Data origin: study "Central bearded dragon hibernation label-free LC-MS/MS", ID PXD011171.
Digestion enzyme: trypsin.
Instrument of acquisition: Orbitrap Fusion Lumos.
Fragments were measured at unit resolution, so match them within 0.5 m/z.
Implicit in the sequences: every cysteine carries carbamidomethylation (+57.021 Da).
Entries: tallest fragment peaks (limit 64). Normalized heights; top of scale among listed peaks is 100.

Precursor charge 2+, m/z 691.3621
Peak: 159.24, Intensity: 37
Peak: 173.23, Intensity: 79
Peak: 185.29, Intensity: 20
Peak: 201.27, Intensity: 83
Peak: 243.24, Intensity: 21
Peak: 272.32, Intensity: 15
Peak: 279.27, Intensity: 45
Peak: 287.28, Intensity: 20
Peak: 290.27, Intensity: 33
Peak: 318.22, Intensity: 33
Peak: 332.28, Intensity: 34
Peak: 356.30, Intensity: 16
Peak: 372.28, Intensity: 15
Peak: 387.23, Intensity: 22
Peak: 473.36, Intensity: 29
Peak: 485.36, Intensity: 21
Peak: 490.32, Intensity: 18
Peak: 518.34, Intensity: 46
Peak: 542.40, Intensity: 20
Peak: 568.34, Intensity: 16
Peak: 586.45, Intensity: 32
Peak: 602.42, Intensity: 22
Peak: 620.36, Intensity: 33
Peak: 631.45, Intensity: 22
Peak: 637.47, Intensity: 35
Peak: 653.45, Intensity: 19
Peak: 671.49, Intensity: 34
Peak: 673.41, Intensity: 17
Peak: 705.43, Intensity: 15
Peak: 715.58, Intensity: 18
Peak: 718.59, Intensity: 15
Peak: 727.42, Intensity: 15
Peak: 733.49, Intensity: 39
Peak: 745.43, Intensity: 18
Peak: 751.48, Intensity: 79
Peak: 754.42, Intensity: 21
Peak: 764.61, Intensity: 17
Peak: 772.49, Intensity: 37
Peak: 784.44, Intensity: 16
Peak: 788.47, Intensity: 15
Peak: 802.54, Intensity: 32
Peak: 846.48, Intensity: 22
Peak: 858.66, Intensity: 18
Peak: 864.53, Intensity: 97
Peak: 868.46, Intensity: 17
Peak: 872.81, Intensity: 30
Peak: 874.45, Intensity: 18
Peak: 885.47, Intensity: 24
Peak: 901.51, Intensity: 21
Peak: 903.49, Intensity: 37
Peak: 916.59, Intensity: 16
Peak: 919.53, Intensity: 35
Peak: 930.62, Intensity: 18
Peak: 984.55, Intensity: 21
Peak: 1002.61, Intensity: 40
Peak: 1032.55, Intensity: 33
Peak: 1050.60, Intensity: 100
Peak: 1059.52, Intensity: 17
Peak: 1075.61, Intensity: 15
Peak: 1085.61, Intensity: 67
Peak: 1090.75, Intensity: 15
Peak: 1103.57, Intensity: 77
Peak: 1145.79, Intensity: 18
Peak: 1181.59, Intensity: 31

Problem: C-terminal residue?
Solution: Leucine or isoleucine, written L/I.

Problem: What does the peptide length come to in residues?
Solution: Residues: 11.

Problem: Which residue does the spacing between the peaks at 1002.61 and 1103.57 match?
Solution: It works out to 100.96, which fits threonine (T) (residue mass 101.05).

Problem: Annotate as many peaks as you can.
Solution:
mz,ion
279.27,y2
637.47,y5
751.48,y6
864.53,y7
1050.60,y8
1181.59,y9
201.27,b2
332.28,b3
518.34,b4
631.45,b5
745.43,b6
1002.61,b8
1103.57,b9
727.42,b6-18
984.55,b8-18
1085.61,b9-18
173.23,a2
490.32,a4
1075.61,a9
159.24,immonium W

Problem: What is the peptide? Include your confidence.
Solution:
* SLMWINKETFL [0.99]

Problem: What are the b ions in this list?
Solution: b2, b3, b4, b5, b6, b8 and b9.

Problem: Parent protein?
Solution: CB1 cannabinoid receptor-interacting protein 1 (CNRIP1, A0A6J0VJ13), residues 152 to 162.